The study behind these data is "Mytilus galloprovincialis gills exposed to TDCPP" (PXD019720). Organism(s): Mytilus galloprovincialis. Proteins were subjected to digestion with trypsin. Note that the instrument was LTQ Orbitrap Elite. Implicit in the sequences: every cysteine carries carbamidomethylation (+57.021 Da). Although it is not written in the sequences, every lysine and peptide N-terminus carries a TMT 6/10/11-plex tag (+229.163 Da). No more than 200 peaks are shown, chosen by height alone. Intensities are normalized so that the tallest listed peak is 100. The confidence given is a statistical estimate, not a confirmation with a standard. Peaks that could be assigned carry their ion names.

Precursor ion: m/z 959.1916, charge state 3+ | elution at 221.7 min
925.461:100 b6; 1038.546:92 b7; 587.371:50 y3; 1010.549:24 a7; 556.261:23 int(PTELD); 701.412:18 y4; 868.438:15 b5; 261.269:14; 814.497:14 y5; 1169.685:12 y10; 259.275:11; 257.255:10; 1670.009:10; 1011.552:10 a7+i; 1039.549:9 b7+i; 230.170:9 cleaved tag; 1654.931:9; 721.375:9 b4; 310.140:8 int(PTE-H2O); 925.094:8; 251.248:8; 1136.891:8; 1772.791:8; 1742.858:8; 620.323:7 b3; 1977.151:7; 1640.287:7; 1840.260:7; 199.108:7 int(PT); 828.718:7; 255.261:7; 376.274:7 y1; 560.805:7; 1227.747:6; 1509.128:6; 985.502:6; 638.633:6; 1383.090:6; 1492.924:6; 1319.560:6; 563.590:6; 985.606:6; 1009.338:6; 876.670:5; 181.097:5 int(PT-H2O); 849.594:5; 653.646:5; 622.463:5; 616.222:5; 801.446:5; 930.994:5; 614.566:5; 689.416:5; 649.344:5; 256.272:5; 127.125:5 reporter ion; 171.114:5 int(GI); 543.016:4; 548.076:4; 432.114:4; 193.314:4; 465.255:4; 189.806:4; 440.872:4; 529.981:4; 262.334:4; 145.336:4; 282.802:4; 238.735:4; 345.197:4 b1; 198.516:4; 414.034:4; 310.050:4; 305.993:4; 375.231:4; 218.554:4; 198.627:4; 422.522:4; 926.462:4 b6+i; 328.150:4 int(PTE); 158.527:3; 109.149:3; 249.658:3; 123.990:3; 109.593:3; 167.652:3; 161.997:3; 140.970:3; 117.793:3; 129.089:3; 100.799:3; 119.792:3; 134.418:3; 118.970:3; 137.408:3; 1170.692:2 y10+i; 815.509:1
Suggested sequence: DQFTFGIPTELDIGAGGLINPNK - 99%
Mods: only the fixed ones
Elemental formula: C125[13C]8H209N29[15N]2O39